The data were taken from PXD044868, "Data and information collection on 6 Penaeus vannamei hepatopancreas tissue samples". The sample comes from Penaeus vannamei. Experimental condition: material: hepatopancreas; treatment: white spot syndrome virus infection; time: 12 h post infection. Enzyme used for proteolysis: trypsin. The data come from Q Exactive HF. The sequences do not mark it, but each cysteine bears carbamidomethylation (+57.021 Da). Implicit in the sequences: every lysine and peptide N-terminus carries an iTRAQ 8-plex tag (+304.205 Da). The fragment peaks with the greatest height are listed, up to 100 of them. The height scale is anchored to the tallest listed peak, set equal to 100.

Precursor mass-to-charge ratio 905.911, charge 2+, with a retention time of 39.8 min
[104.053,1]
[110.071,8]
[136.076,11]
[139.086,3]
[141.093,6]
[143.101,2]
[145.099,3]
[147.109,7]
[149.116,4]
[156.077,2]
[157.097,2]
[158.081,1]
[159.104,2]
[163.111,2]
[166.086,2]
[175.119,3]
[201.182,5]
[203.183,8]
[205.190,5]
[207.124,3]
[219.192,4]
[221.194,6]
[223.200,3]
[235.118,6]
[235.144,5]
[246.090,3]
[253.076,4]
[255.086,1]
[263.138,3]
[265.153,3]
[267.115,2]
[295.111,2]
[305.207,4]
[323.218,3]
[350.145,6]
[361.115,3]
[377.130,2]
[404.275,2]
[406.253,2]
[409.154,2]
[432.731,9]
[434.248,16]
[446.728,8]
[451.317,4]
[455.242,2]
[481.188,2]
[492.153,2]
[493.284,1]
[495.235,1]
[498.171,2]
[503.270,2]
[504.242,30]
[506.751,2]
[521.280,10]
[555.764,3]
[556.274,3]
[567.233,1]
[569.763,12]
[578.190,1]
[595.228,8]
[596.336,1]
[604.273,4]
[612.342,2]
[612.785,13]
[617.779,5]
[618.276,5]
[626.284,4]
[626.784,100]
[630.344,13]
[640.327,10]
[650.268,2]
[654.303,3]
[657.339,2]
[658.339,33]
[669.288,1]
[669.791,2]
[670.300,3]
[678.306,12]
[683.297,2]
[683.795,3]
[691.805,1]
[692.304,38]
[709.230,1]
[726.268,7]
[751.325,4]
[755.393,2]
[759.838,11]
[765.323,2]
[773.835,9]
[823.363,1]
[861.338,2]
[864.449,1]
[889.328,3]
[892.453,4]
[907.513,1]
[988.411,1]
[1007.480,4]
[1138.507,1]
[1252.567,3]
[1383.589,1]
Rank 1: ESHPHDMNMYVF
ID confidence: 0.99
Modified residues: only the fixed ones | Monoisotopic mass: 1809.8121 Da | Intensity explained: 67% | Observed mass: 1809.807 Da | Cleavage: one end was not made by the enzyme | Order not shown by the fragments: none
Fragment assignments: 104.053 M immonium, 110.071 H immonium, 136.076 Y immonium, 166.086 y1, 207.124 int(HP-CO), 235.118 int(HP), 235.144 int(YV-CO), 246.090 int(MN), 263.138 int(YV), 265.153 y2, 267.115 int(MY-CO), 295.111 int(MY), 350.145 int(PHD), 361.115 int(DMN), 377.130 int(MNM), 406.253 a1, 409.154 int(NMY), 434.248 b1, 492.153 int(DMNM), 493.284 a2, 495.235 b6-H2O++, 498.171 int(HDMN), 503.270 b2-H2O, 504.242 b6++, 521.280 b2, 569.763 b7++, 595.228 int(PHDMN), 617.779 b8-H2O++, 618.276 b8-NH3++, 626.784 b8++, 630.344 a3, 640.327 b3-H2O, 658.339 b3, 683.297 b9-H2O++, 683.795 b9-NH3++, 692.304 b9++, 726.268 int(PHDMNM), 755.393 b4, 765.323 b10-NH3++, 773.835 b10++, 823.363 b11++, 892.453 b5, 1007.480 b6, 1138.507 b7, 1252.567 b8, 1383.589 b9